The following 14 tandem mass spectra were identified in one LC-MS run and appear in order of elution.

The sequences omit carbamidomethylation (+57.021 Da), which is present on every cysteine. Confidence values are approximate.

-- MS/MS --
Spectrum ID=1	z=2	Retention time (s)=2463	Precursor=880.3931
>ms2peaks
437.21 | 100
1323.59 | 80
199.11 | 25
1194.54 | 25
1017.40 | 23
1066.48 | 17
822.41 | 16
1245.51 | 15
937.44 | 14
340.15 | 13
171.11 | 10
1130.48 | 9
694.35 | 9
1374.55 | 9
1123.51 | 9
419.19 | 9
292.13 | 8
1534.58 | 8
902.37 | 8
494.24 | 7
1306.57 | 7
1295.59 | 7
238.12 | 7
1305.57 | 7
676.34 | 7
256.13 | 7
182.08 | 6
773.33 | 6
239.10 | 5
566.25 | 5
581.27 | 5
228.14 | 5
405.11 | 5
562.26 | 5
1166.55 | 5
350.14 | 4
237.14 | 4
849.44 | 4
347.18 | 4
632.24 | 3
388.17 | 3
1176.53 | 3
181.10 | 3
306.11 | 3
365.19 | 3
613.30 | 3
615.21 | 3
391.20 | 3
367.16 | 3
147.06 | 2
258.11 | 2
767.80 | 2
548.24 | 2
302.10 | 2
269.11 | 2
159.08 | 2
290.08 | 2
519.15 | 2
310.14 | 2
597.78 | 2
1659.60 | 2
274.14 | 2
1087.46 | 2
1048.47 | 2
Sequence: HVQESLQDEGAEPTGY (0.99)
Precursor error: +1.1 ppm; Protein: Ezrin (EZR, P15311)
Matched peaks: y4 at 437.21; b12 at 1323.59; internal-PT at 199.11; b11 at 1194.54; b9 at 1066.48; b7 at 822.41; b8 at 937.44; y3 at 340.15; internal-PT-CO at 171.11; b6 at 694.35; b10 at 1123.51; y4-H2O at 419.19; b4 at 494.24; b12-NH3 at 1306.57; a12 at 1295.59; internal-PTG-H2O at 238.12; b12-H2O at 1305.57; b6-H2O at 676.34; internal-PTG at 256.13; y1 at 182.08; y2 at 239.10; y5 at 566.25; b5 at 581.27; internal-VQ at 228.14; b10²⁺ at 562.26; a11 at 1166.55; b2 at 237.14; b3-H2O at 347.18; b11-H2O at 1176.53; internal-PT-H2O at 181.10; b3 at 365.19; internal-QE at 258.11; y5-H2O at 548.24; internal-DEG at 302.10; internal-TG at 159.08; b11²⁺ at 597.78; b9-H2O at 1048.47

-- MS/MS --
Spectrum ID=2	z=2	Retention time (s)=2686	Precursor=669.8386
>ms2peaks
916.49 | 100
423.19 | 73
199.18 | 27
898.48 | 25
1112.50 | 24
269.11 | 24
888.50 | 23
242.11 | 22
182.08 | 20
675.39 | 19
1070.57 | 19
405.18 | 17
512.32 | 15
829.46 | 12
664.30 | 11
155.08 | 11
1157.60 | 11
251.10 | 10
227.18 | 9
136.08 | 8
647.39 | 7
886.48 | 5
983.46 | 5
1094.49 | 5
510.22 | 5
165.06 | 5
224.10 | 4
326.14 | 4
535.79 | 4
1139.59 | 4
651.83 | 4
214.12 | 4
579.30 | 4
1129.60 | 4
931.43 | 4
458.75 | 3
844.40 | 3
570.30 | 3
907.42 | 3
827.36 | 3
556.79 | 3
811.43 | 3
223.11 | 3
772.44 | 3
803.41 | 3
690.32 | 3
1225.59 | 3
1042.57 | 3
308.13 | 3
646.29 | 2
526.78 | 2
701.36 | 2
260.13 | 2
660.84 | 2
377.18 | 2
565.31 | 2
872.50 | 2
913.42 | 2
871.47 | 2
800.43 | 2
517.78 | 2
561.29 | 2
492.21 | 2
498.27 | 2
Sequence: LIERYPGSPGSY (0.99)
Precursor error: +0.8 ppm; Protein: Glutaminyl-peptide cyclotransferase (QPCT, Q16769)
Matched peaks: b8 at 916.49; y4 at 423.19; a2 at 199.18; b8-H2O at 898.48; y10 at 1112.50; y2 at 269.11; a8 at 888.50; internal-PGS at 242.11; y1 at 182.08; b5 at 675.39; b10 at 1070.57; y4-H2O at 405.18; b4 at 512.32; b7 at 829.46; y7 at 664.30; internal-PG at 155.08; b11 at 1157.60; y2-H2O at 251.10; b2 at 227.18; Imm-Y at 136.08; a5 at 647.39; y9 at 983.46; y10-H2O at 1094.49; y5 at 510.22; internal-PGS-H2O at 224.10; y3 at 326.14; b10²⁺ at 535.79; b11-H2O at 1139.59; b11²⁺ at 579.30; a11 at 1129.60; b8²⁺ at 458.75; b11-H2O²⁺ at 570.30; y8 at 827.36; b6 at 772.44; y11 at 1225.59; a10 at 1042.57; y3-H2O at 308.13; y7-H2O at 646.29; b10-H2O²⁺ at 526.78; precursor-H2O²⁺ at 660.84; y5-H2O at 492.21; b9-H2O²⁺ at 498.27

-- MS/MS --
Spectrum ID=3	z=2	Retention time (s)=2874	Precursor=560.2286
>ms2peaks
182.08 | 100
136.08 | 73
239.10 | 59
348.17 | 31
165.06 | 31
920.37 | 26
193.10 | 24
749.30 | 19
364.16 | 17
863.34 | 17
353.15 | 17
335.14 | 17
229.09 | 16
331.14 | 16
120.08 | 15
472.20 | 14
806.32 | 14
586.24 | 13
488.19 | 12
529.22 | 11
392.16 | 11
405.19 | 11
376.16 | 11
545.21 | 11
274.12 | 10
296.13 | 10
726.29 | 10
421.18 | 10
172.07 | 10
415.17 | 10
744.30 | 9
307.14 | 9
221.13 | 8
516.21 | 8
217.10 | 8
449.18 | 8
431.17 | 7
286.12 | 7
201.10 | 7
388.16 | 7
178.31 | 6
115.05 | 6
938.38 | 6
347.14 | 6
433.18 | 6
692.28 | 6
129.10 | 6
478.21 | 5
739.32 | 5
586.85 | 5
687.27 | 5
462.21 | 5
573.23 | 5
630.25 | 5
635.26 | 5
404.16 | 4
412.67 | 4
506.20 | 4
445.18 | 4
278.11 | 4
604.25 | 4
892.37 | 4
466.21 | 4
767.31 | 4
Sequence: GGGGFGGGGYGGGY (0.99)
Precursor error: +0.8 ppm; Protein: Keratin, type II cytoskeletal 1 (KRT1, P04264)
Matched peaks: y1 at 182.08; Imm-Y at 136.08; y2 at 239.10; a5 at 348.17; b13-H2O at 920.37; b10-H2O at 749.30; b12-H2O at 863.34; y4 at 353.15; y4-H2O at 335.14; b4 at 229.09; Imm-F at 120.08; b7-H2O at 472.20; b11-H2O at 806.32; b9-H2O at 586.24; b8-H2O at 529.22; a6 at 405.19; b5 at 376.16; y3 at 296.13; b3 at 172.07; b6-H2O at 415.17; y9 at 744.30; y5 at 516.21; a4 at 201.10; b2 at 115.05; b13 at 938.38; b6 at 433.18; a10 at 739.32; y8 at 687.27; y6 at 573.23; y7 at 630.25; y3-H2O at 278.11; b9 at 604.25; b10 at 767.31

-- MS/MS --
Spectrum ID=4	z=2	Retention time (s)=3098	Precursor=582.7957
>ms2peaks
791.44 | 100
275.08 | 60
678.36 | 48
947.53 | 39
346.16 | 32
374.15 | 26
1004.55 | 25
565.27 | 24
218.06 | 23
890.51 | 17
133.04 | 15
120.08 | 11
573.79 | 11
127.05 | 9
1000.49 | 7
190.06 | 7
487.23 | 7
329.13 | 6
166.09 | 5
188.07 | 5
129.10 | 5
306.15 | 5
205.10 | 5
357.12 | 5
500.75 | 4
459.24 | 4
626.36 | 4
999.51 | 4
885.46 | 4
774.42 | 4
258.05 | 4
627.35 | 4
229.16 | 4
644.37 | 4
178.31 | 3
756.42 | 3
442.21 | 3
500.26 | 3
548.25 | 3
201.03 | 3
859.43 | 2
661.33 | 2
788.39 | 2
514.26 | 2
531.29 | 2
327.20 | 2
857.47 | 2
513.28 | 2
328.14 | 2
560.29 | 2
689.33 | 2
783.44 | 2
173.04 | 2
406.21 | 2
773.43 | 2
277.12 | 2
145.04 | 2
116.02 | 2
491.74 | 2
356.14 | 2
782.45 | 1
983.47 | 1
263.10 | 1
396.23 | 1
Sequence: CGGVIIRENF (0.99)
Precursor error: +1.0 ppm; Protein: Vitamin K-dependent protein Z (PROZ, P22891)
Matched peaks: y6 at 791.44; b3 at 275.08; y5 at 678.36; y8 at 947.53; a4 at 346.16; b4 at 374.15; y9 at 1004.55; y4 at 565.27; b2 at 218.06; y7 at 890.51; a1 at 133.04; Imm-F at 120.08; precursor-H2O²⁺ at 573.79; a2 at 190.06; b5 at 487.23; y1 at 166.09; a5 at 459.24; b9 at 999.51; b8 at 885.46; y6-NH3 at 774.42; b7 at 756.42; b9²⁺ at 500.26; y4-NH3 at 548.25; y5-NH3 at 661.33; internal-GGVI at 327.20; a8 at 857.47; internal-IREN at 513.28; y6-H2O at 773.43; b9-NH3²⁺ at 491.74; b4-H2O at 356.14; y2-NH3 at 263.10; y6²⁺ at 396.23

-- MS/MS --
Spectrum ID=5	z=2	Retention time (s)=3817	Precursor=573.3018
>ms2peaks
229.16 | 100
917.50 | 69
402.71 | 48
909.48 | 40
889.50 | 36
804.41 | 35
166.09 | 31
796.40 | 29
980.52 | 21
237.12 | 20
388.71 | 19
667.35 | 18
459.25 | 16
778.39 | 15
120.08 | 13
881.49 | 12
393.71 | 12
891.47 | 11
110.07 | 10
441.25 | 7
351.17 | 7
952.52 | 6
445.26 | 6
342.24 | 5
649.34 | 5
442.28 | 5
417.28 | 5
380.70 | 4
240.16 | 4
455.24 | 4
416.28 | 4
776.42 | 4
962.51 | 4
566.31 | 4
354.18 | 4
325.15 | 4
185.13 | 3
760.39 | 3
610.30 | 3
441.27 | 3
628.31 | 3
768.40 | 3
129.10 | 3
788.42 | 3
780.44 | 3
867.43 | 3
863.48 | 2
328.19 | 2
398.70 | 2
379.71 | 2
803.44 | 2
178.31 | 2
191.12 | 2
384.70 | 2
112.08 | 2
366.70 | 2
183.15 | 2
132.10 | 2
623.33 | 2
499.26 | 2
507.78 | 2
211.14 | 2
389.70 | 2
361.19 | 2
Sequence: EGGVREPALAF (0.99)
Precursor error: +1.2 ppm; Protein: Arylsulfatase A (ARSA, P15289)
Matched peaks: b9 at 909.48; y1 at 166.09; b8 at 796.40; b10 at 980.52; y2 at 237.12; b8-H2O at 778.39; Imm-F at 120.08; a9 at 881.49; b9-H2O at 891.47; a10 at 952.52; b9²⁺ at 455.24; b10-H2O at 962.51; b7-H2O²⁺ at 354.18; b4-H2O at 325.15; b6-H2O at 610.30; b6 at 628.31; a8 at 768.40; b8²⁺ at 398.70; y7 at 803.44; b5 at 499.26; b8-H2O²⁺ at 389.70

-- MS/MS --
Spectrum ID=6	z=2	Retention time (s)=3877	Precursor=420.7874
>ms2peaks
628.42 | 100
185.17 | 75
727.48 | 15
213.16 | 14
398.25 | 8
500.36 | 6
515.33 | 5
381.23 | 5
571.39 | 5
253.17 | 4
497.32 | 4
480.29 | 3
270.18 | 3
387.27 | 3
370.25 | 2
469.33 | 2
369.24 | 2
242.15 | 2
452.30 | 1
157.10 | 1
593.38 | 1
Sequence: LVGALRVL (0.99)
Precursor error: +1.2 ppm; Protein: Monocyte differentiation antigen CD14 (CD14, P08571)
Matched peaks: y6 at 628.42; a2 at 185.17; y7 at 727.48; b2 at 213.16; internal-GALR at 398.25; y4 at 500.36; y5 at 571.39; b3 at 270.18; y3 at 387.27; y3-NH3 at 370.25; internal-GAL at 242.15; internal-VG at 157.10; b6-NH3 at 593.38

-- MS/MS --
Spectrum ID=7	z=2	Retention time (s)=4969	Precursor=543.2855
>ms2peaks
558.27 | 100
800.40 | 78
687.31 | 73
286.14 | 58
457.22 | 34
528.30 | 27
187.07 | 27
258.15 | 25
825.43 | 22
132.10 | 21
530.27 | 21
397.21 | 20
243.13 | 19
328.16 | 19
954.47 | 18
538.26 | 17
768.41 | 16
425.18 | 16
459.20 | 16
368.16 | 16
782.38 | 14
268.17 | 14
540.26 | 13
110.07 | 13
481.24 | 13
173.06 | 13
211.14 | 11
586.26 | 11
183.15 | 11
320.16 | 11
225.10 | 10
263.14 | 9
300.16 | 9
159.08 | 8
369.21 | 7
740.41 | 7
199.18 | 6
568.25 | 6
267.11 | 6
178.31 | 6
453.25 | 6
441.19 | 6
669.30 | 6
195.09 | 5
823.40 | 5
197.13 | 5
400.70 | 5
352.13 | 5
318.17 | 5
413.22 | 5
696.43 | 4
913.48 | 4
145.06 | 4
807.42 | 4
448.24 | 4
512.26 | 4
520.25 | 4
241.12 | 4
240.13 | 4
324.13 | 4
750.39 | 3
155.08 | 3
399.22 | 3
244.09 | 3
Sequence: HSSFVPLGEL (0.99)
Precursor error: +1.0 ppm; Protein: Pro-epidermal growth factor (EGF, P01133)
Matched peaks: b5 at 558.27; y5 at 528.30; b8 at 825.43; y1 at 132.10; a5 at 530.27; internal-PLGE at 397.21; y2-H2O at 243.13; b6²⁺ at 328.16; b9 at 954.47; b7 at 768.41; b4 at 459.20; internal-PLG at 268.17; b5-H2O at 540.26; Imm-H at 110.07; b2 at 225.10; y3-H2O at 300.16; a7 at 740.41; b4-H2O at 441.19; y3 at 318.17; b8²⁺ at 413.22; b8-H2O at 807.42; b7-H2O at 750.39
Apparently also in the isolation window: DGLLTEHGPF (2+, m/z 543.27): b2 at 173.06; y2 at 263.14; b3 at 286.14; y3 at 320.16; b4 at 399.22; y4 at 457.22; y5 at 586.26; y6 at 687.31; y7 at 800.40; b8 at 823.40; y8 at 913.48

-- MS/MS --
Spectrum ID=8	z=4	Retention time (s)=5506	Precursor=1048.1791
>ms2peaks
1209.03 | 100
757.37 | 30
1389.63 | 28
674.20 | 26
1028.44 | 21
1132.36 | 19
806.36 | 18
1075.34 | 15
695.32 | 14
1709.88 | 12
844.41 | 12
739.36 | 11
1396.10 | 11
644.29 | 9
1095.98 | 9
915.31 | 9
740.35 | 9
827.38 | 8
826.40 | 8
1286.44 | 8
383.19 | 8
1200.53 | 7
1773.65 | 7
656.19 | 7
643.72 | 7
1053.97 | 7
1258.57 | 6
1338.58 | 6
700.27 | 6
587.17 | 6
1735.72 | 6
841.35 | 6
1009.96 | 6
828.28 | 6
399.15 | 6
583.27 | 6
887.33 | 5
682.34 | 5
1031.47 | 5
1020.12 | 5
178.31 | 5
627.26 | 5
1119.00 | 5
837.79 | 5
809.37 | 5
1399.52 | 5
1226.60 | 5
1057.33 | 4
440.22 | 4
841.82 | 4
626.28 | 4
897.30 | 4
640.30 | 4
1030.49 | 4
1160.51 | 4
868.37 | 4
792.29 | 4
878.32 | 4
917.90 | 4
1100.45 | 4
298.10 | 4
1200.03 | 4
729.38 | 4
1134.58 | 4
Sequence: HCECSPGSCGPGLDCVPEGDALVCADPCQAHRTLDEY (0.99)
Precursor error: +1.8 ppm; Protein: Uromodulin (UMOD, P07911)
Matched peaks: y21²⁺ at 1209.03; y11 at 1389.63; b5 at 674.20; b10 at 1132.36; y21³⁺ at 806.36; b9 at 1075.34; y11²⁺ at 695.32; y24²⁺ at 1396.10; y19²⁺ at 1095.98; b8 at 915.31; b12 at 1286.44; internal-PGLD at 383.19; y21-NH3²⁺ at 1200.53; b16 at 1773.65; b5-H2O at 656.19; b12²⁺ at 643.72; y22²⁺ at 1258.57; y23²⁺ at 1338.58; b13²⁺ at 700.27; b4 at 587.17; y14 at 1735.72; y17²⁺ at 1009.96; b7 at 828.28; internal-PEGD at 399.15; internal-PEGDAL at 583.27; b16²⁺ at 887.33; y27³⁺ at 1020.12; b15²⁺ at 837.79; b13 at 1399.52; b9-H2O at 1057.33; b8-H2O at 897.30; y20²⁺ at 1160.51; y14²⁺ at 868.37; b16-H2O²⁺ at 878.32; y15²⁺ at 917.90; b2 at 298.10; y21-H2O²⁺ at 1200.03

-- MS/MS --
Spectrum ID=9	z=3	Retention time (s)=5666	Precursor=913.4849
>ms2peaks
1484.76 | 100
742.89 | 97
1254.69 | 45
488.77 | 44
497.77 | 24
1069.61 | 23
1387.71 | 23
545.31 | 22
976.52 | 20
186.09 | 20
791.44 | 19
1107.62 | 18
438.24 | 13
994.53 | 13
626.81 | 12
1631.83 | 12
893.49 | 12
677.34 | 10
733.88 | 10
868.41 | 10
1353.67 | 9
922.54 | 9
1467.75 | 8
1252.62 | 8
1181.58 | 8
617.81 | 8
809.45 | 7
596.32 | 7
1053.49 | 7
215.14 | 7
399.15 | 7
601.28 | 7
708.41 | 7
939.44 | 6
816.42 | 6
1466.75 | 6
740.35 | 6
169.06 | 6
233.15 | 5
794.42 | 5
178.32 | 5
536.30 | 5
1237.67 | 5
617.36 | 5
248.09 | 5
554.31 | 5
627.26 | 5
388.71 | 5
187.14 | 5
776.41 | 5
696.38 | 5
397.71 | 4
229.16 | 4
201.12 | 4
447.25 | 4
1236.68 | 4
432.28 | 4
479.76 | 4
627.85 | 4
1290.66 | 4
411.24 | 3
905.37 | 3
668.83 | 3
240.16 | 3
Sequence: GQPKANPTVTLFPPSSEELQANKATL (0.99)
Precursor error: +1.5 ppm
Matched peaks: y14 at 1484.76; y14²⁺ at 742.89; b12 at 1254.69; b10-H2O²⁺ at 488.77; b10²⁺ at 497.77; y13 at 1387.71; b11-H2O²⁺ at 545.31; b10-H2O at 976.52; b2 at 186.09; b11 at 1107.62; b9-H2O²⁺ at 438.24; b10 at 994.53; y15 at 1631.83; b9 at 893.49; y14-H2O²⁺ at 733.88; y14-NH3 at 1467.75; b6 at 596.32; y2-H2O at 215.14; y15²⁺ at 816.42; y14-H2O at 1466.75; b2-NH3 at 169.06; y2 at 233.15; b8 at 794.42; b12-NH3 at 1237.67; y6 at 617.36; b11²⁺ at 554.31; internal-PPSSEE at 627.26; b8-H2O²⁺ at 388.71; b8-H2O at 776.41; b8²⁺ at 397.71; internal-TV at 201.12; b9²⁺ at 447.25; b12-H2O at 1236.68; y4 at 432.28; b12²⁺ at 627.85; y12 at 1290.66; b4 at 411.24

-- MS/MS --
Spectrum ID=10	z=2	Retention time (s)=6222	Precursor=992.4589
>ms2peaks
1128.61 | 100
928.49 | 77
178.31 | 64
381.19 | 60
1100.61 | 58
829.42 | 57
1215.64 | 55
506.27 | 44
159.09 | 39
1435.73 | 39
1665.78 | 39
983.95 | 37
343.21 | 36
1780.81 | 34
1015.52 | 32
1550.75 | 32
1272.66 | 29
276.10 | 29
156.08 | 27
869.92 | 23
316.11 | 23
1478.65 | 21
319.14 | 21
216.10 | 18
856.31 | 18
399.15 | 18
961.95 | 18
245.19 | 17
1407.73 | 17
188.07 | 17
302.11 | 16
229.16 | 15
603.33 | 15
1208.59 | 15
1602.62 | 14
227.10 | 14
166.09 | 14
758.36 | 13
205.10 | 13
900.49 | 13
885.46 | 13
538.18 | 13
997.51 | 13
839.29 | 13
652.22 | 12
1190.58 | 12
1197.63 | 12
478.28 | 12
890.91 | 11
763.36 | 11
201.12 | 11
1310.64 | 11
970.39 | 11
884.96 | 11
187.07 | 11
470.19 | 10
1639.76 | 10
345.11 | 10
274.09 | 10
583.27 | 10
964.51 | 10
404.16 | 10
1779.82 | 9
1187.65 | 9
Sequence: SVRYPPEVSISGYDDNW (0.99)
Precursor error: +1.1 ppm; Protein: Nectin-2 (NECTIN2, Q92692)
Matched peaks: b10 at 1128.61; b8 at 928.49; a10 at 1100.61; b7 at 829.42; b11 at 1215.64; b4 at 506.27; Imm-W at 159.09; b13 at 1435.73; b15 at 1665.78; precursor-NH3²⁺ at 983.95; b3 at 343.21; b9 at 1015.52; b14 at 1550.75; b12 at 1272.66; y13 at 1478.65; y2 at 319.14; y7 at 856.31; a13 at 1407.73; y2-NH3 at 302.11; b5 at 603.33; internal-PE at 227.10; y1 at 205.10; a8 at 900.49; b9-H2O at 997.51; y7-NH3 at 839.29; b11-H2O at 1197.63; a4 at 478.28; internal-SI at 201.12; internal-DDN at 345.11; b16 at 1779.82; a11 at 1187.65

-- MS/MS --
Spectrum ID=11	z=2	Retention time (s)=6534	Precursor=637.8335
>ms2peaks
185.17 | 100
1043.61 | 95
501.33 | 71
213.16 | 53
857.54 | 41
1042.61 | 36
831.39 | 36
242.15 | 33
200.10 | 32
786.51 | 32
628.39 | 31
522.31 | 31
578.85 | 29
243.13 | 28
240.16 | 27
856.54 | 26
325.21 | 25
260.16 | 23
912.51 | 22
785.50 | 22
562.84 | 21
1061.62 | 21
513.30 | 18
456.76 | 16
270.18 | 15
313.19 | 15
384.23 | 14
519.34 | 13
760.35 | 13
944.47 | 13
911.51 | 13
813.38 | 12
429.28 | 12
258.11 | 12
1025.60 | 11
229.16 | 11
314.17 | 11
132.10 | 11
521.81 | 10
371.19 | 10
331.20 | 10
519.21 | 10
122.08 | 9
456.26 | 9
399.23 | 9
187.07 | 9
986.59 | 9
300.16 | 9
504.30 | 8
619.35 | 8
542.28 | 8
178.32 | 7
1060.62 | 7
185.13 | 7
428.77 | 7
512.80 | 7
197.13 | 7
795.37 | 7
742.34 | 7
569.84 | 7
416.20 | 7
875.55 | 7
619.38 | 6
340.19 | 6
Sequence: SSSQELGAALAQL (0.90)
Precursor error: +0.8 ppm; Protein: 6-phosphogluconolactonase (PGLS, O95336)
Matched peaks: b9 at 831.39; y2-H2O at 242.15; y2-NH3 at 243.13; y2 at 260.16; y3-H2O at 313.19; b8 at 760.35; b10 at 944.47; b9-H2O at 813.38; y3-NH3 at 314.17; y1 at 132.10; y3 at 331.20; b5 at 519.21; b8-H2O at 742.34

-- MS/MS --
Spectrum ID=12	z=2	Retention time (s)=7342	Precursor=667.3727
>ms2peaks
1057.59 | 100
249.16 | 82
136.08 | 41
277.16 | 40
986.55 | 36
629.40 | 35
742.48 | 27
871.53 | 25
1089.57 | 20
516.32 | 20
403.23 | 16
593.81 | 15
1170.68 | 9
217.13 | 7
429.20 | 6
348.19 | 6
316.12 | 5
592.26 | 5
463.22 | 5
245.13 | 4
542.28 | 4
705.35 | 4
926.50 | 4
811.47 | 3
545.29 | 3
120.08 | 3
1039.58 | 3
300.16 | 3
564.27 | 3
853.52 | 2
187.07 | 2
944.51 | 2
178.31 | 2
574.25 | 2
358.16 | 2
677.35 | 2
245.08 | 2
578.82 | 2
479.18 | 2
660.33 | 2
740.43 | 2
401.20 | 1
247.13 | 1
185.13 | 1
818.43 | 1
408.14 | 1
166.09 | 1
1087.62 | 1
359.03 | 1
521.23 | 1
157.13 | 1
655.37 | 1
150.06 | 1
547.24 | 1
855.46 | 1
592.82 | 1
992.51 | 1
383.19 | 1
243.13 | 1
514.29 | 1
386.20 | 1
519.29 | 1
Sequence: YLADEIIIRDL (0.99)
Precursor error: +1.4 ppm; Protein: Uromodulin (UMOD, P07911)
Matched peaks: y9 at 1057.59; a2 at 249.16; Imm-Y at 136.08; b2 at 277.16; y8 at 986.55; y5 at 629.40; y6 at 742.48; y7 at 871.53; y4 at 516.32; y3 at 403.23; y10 at 1170.68; internal-LADE at 429.20; b3 at 348.19; internal-ADE at 316.12; b5 at 592.26; b4 at 463.22; b6 at 705.35; y9-H2O at 1039.58; internal-LAD at 300.16; a5 at 564.27; y7-H2O at 853.52; internal-AD at 187.07; b5-H2O at 574.25; internal-DEI at 358.16; a6 at 677.35; internal-DE at 245.08; y2 at 247.13; internal-LA at 185.13; b7 at 818.43; b9 at 1087.62; internal-LA-CO at 157.13; b10-H2O²⁺ at 592.82; internal-EI at 243.13; y3-NH3 at 386.20

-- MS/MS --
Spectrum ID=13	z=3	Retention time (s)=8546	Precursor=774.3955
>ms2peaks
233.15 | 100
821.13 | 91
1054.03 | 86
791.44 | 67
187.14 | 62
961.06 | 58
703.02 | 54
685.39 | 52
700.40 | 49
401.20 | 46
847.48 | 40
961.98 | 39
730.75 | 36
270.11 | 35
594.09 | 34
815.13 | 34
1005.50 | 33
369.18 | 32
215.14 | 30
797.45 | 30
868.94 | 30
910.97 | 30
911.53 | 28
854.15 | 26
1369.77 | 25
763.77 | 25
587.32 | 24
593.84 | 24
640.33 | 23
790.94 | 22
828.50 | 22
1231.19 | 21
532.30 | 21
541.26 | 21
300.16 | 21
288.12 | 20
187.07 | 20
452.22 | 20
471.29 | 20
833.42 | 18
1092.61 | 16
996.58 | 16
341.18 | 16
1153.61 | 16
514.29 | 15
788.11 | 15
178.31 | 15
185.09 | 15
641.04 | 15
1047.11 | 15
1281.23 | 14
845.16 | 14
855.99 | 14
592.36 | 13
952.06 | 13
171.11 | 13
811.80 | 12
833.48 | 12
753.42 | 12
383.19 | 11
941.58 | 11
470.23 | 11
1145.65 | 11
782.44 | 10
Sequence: TLPSWATEDTMTKLRELSEL (0.90)
Precursor error: +1.1 ppm; Protein: Prostatic acid phosphatase (ACP3, P15309)
Matched peaks: y18²⁺ at 1054.03; a2 at 187.14; y18³⁺ at 703.02; y16²⁺ at 961.98; y17²⁺ at 1005.50; b2 at 215.14; y15²⁺ at 868.94; y14²⁺ at 833.42

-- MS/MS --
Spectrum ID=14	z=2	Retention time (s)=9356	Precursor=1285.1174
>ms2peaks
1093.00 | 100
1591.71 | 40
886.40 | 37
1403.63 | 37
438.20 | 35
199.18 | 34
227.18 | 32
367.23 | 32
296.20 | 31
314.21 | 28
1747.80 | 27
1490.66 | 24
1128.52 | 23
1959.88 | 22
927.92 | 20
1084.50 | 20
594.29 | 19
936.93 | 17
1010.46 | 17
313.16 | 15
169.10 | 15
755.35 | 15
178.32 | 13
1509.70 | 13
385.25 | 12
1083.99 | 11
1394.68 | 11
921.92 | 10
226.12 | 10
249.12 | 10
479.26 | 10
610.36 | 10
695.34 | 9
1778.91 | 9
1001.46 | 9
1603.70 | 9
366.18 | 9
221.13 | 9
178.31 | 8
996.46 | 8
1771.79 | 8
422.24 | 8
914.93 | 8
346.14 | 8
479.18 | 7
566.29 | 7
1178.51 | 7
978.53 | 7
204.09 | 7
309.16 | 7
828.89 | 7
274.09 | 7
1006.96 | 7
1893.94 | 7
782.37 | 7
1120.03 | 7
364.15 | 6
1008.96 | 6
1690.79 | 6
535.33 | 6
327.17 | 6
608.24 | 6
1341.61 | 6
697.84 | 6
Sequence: LISAPAGPDGVTSPMREVDFDTFF (0.99)
Precursor error: -0.2 ppm; Protein: FRAS1-related extracellular matrix protein 2 (FREM2, Q5SZK8)
Matched peaks: y20²⁺ at 1093.00; y13 at 1591.71; y11 at 1403.63; internal-PAGPD at 438.20; a2 at 199.18; b2 at 227.18; b4-H2O at 367.23; b3-H2O at 296.20; b3 at 314.21; y15 at 1747.80; y12 at 1490.66; y21²⁺ at 1128.52; y17 at 1959.88; y20-NH3²⁺ at 1084.50; y2 at 313.16; internal-AP at 169.10; b4 at 385.25; y20-H2O²⁺ at 1083.99; internal-PAG at 226.12; internal-TF at 249.12; b7 at 610.36; b18 at 1778.91; internal-TF-CO at 221.13; internal-FDT-H2O at 346.14; internal-DFDT at 479.18; b11 at 978.53; b19 at 1893.94; internal-FDT at 364.15; y18²⁺ at 1008.96; y14 at 1690.79; b6-H2O at 535.33; internal-SAPA at 327.17

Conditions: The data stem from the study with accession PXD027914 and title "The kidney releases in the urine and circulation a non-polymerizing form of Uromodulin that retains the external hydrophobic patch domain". The sample comes from Homo sapiens. Experimental condition: method: Orbitrap Fusion Lumos, chymotrypsin digest, EThcD. The protease used was chymotrypsin. Spectra were acquired by HCD fragmentation.